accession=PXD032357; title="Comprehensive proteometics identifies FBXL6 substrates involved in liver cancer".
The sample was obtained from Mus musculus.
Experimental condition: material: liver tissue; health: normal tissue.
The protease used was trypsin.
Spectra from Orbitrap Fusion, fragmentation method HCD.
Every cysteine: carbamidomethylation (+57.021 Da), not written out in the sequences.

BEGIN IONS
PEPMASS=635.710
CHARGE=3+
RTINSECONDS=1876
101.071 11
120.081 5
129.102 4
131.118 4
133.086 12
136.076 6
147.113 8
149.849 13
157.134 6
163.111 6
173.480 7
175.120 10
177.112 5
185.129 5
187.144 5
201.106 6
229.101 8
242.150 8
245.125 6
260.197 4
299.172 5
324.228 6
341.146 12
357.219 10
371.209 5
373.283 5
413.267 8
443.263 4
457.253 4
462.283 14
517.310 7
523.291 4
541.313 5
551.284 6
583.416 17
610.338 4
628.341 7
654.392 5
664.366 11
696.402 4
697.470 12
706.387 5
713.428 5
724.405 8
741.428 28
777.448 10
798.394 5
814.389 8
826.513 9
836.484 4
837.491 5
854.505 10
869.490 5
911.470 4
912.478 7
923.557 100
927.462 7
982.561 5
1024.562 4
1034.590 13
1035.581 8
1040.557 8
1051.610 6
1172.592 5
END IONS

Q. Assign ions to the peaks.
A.
y1 147.113
y2 260.197
y3 373.283
y3(2+) 187.144
y5 583.416
y6 697.470
y7 826.513
y8 923.557
y8(2+) 462.283
y9 1051.610
b3 443.263
b5 628.341
b6 741.428
b6(2+) 371.209
b7 854.505
b8 982.561
y1-H2O 129.102
y9-NH3 1034.590
y9-H2O(2+) 517.310
b5-H2O 610.338
b6-NH3 724.405
b7-H2O 836.484
b7-NH3 837.491
a6 713.428
internal LQ 242.150
internal QGL 299.172
internal PLL 324.228
internal PEN 341.146
internal K[GG]QGL 541.313
internal PENPL 551.284
internal PENPLL 664.366
imm. Q 101.071

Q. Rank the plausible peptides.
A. LSK[GG]QGLLQPENPLLLK
Estimated confidence: very high
Competing matches: none

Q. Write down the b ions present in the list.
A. b3, b5, b6, b7 and b8.

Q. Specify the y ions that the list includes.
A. y1, y2, y3, y5, y6, y7, y8 and y9.

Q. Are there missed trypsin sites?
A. None present.